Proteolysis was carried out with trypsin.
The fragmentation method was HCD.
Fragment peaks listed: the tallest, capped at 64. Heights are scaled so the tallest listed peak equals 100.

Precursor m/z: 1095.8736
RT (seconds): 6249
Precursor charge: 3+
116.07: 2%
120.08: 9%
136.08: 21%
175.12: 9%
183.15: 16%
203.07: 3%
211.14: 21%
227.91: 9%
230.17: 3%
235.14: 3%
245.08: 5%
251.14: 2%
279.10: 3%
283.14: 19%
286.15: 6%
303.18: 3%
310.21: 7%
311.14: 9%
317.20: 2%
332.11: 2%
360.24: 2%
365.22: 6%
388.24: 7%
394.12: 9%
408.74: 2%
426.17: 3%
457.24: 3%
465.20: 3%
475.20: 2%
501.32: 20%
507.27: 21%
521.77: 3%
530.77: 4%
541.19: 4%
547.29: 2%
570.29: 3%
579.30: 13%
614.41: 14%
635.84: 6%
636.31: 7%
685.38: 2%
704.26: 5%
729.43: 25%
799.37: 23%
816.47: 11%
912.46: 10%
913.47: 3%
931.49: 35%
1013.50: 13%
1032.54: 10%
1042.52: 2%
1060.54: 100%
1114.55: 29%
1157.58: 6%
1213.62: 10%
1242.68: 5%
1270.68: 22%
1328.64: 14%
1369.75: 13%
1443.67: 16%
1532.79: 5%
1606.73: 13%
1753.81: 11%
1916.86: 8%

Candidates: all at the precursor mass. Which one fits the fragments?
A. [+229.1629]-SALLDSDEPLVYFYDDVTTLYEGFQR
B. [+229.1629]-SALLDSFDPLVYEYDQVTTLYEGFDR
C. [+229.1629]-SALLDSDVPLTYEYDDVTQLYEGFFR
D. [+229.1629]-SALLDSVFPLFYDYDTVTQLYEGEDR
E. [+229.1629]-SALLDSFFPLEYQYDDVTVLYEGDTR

Answer A: [+229.1629]-SALLDSDEPLVYFYDDVTTLYEGFQR. The number of matched b and y ions is 26 for A, 10 for B, 8 for C, 7 for D and 7 for E.

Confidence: 0.99
Marked peaks: 175.12 -> y1 +R; 303.18 -> y2 +Q; 507.27 -> y4 +GF; 636.31 -> y5 +E; 799.37 -> y6 +Y; 912.46 -> y7 +L; 1013.50 -> y8 +T; 1114.55 -> y9 +T; 1213.62 -> y10 +V; 1328.64 -> y11 +D; 1443.67 -> y12 +D; 1606.73 -> y13 +Y; 1753.81 -> y14 +F; 1916.86 -> y15 +Y; 317.20 -> b1 +[+229.1629]-S; 388.24 -> b2 +A; 501.32 -> b3 +L; 614.41 -> b4 +L; 729.43 -> b5 +D; 816.47 -> b6 +S; 931.49 -> b7 +D; 1060.54 -> b8 +E; 1157.58 -> b9 +P; 1270.68 -> b10 +L; 1369.75 -> b11 +V; 1532.79 -> b12 +Y; 286.15 -> y2-NH3; 1042.52 -> b8-H2O; 360.24 -> a2; 1032.54 -> a8; 1242.68 -> a10; 183.15 -> internal-PL-CO; 203.07 -> internal-DS; 211.14 -> internal-PL; 245.08 -> internal-DE; 279.10 -> internal-YD; 283.14 -> internal-YF-CO; 310.21 -> internal-PLV; 311.14 -> internal-YF; 332.11 -> internal-SDE; 394.12 -> internal-YDD; 426.17 -> internal-FYD; 541.19 -> internal-FYDD; 120.08 -> Imm-F; 136.08 -> Imm-Y; 230.17 -> whole tag